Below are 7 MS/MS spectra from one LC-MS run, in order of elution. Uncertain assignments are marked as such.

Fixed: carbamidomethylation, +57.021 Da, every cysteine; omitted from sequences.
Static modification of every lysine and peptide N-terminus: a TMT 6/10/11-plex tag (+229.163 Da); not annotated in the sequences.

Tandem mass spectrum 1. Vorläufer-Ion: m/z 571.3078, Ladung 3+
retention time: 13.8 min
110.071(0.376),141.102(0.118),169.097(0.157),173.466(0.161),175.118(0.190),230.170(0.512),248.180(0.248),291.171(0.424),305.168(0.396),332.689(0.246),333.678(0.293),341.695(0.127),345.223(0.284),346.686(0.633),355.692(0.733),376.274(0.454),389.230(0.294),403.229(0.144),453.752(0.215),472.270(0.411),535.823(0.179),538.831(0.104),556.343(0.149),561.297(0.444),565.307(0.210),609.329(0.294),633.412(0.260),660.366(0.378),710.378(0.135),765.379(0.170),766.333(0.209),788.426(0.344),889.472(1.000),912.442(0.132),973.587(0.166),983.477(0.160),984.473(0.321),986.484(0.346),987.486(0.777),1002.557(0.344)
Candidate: NQHTITQVTDAVR
Confidence in the match: 90%
Could also be: none in contention
Mass error: -11.7 ppm
Bond coverage: 9 of 12
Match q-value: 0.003
Peak assignments:
imm. H	110.071
y1	175.118
cleaved tag	230.170
b3 2+	305.168
y3	345.223
b4-H2O 2+	346.686
b4 2+	355.692
b5-H2O 2+	403.229
b6-H2O 2+	453.752
b2	472.270
y5	561.297
precursor-H2O 3+	565.307
b3	609.329
y6	660.366
b4	710.378
y7	788.426
y8	889.472
y9	1002.557

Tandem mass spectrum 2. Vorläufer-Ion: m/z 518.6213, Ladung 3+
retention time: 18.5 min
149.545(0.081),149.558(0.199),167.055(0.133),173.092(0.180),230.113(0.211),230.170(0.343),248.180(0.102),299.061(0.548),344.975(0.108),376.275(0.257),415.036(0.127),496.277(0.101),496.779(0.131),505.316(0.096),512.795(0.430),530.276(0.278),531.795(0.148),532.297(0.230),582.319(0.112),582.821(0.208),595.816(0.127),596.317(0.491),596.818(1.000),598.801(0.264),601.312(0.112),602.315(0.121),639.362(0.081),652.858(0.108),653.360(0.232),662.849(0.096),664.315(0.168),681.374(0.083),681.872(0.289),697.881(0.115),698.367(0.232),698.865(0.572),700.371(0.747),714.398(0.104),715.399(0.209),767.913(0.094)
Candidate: ANDAILAEEK + a sodium ion in place of a proton (+21.982 Da) (site open)
Confidence in the match: 35%
Could also be: none in contention
Peak assignments:
cleaved tag	230.170
y1	376.275
y2	505.316
y7 2+	512.795
b3	530.276
b4	601.312
b5	714.398

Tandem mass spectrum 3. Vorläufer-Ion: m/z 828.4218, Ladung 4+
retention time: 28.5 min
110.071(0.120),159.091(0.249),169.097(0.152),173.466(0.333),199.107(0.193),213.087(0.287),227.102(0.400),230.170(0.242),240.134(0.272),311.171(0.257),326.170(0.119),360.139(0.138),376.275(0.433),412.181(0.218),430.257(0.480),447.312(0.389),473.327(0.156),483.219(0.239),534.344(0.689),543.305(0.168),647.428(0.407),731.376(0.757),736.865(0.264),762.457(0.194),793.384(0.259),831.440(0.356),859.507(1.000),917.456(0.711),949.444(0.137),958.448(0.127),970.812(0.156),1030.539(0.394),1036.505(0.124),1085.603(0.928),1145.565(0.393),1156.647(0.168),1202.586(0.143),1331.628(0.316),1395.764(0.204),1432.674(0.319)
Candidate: GLSEDWLDGETPEGQAPAAAPEPDLSAK picked at isotope +1
Confidence in the match: 98%
Could also be: none in contention
Bond coverage: 16 of 27
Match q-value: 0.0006
Peak assignments:
imm. W	159.091
internal AP	169.097
internal TP	199.107
internal PD	213.087
internal PE	227.102
cleaved tag	230.170
internal APA	240.134
internal APAA	311.171
internal PDL	326.170
y1	376.275
internal PEGQ	412.181
y6 2+	430.257
y2	447.312
internal PEGQA	483.219
y3	534.344
y8 2+	543.305
y4	647.428
b5	731.376
y5	762.457
y6	859.507
b6	917.456
b7	1030.539
y8	1085.603
b8	1145.565
y9	1156.647
b9	1202.586
b10	1331.628
y12	1395.764
b11	1432.674

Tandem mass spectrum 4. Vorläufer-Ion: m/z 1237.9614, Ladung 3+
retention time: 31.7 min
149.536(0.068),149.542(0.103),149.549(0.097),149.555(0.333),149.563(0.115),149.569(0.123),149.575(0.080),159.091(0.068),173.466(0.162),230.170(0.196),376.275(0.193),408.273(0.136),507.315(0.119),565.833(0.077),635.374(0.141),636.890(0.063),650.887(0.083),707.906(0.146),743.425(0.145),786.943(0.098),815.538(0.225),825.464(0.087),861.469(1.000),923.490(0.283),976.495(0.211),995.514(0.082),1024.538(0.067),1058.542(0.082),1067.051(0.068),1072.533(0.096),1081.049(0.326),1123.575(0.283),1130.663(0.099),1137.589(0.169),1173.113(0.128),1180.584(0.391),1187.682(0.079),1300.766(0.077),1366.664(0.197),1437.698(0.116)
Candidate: IKDWEGINASTGDGSGNLAWGFDPEQMK picked at isotope +1
Confidence in the match: 99%
Could also be: none in contention
Bond coverage: 18 of 27
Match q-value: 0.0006
Peak assignments:
imm. W	159.091
cleaved tag	230.170
y1	376.275
b3 2+	408.273
y2	507.315
b5 2+	565.833
y3	635.374
b7 2+	650.887
b8 2+	707.906
b9 2+	743.425
b10 2+	786.943
b3	815.538
y5	861.469
b13 2+	923.490
y6	976.495
b15 2+	995.514
b17-NH3 2+	1072.533
b17 2+	1081.049
b5	1130.663
b18 2+	1137.589
b19 2+	1173.113
y8	1180.584
b6	1187.682
b7	1300.766
y9	1366.664
y10	1437.698

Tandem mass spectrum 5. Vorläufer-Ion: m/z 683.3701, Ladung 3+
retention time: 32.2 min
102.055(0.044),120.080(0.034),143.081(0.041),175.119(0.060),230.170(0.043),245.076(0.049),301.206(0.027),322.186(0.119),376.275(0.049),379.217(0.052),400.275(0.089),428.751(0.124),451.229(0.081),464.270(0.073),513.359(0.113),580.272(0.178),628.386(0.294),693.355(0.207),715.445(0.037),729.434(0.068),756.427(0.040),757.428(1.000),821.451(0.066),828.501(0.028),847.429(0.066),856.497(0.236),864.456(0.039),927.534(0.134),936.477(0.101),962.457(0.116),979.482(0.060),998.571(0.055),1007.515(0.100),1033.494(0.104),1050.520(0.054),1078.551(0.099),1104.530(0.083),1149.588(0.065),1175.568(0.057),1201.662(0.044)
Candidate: unidentified

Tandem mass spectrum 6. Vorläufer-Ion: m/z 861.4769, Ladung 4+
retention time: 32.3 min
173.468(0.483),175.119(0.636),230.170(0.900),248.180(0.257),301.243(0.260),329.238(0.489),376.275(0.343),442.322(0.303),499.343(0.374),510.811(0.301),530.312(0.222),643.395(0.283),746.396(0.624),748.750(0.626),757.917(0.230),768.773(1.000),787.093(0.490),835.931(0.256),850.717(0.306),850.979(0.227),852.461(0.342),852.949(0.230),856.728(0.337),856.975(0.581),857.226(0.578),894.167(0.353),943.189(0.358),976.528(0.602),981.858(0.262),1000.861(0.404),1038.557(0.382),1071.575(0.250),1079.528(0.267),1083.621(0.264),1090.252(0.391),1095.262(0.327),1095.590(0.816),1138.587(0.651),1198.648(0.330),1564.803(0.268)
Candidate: VLGPITSADDFKKEDFEVFLQAER picked at isotope +1
Confidence in the match: 90%
Could also be: none in contention
Bond coverage: 7 of 23
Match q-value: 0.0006
Peak assignments:
y1	175.119
cleaved tag	230.170
a1	301.243
b1	329.238
b2	442.322
b3	499.343
y14 3+	748.750
b15 3+	768.773
y15 3+	787.093
precursor-H2O 4+	856.728
precursor-NH3 4+	856.975
precursor-NH3 4+ 13C	857.226
y21 3+	981.858
y22 3+	1000.861
y23 3+	1038.557
b9	1083.621
y9	1138.587
b10	1198.648

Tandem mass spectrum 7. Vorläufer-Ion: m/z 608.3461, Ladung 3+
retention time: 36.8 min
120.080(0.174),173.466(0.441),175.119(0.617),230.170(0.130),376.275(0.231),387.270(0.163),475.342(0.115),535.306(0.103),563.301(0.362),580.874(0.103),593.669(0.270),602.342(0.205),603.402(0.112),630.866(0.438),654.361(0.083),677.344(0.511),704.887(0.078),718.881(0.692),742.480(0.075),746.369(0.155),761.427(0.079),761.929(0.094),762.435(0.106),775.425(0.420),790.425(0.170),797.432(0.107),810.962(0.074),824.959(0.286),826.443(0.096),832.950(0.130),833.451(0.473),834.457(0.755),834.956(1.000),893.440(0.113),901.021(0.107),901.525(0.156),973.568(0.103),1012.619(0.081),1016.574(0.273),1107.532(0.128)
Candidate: GFENLPATLLELVR with a sodium ion in place of a proton (+21.982 Da); the site is not settled
Confidence in the match: 40%
Could also be: none in contention
Peak assignments:
imm. F	120.080
y1	175.119
cleaved tag	230.170
y3	387.270
a3	535.306
b3	563.301
precursor-H2O 3+	602.342
y11 2+	630.866
b4	677.344
a5	762.435
b5	790.425
y9-NH3	1016.574

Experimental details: Taxon: Thermochaetoides thermophila. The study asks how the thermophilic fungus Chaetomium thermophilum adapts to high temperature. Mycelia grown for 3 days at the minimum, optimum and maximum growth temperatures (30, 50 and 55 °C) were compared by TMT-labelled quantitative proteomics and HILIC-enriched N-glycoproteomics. Experimental condition: strain: CGMCC 3.17990; material: mycelium; medium: CCM medium; time: 3 days growth; temperature: 30, 50 and 55 °C mixed in one TMT set; fraction: 4. Cleaved with trypsin. The fragmentation method was HCD, and the measurements were made on Q Exactive Plus.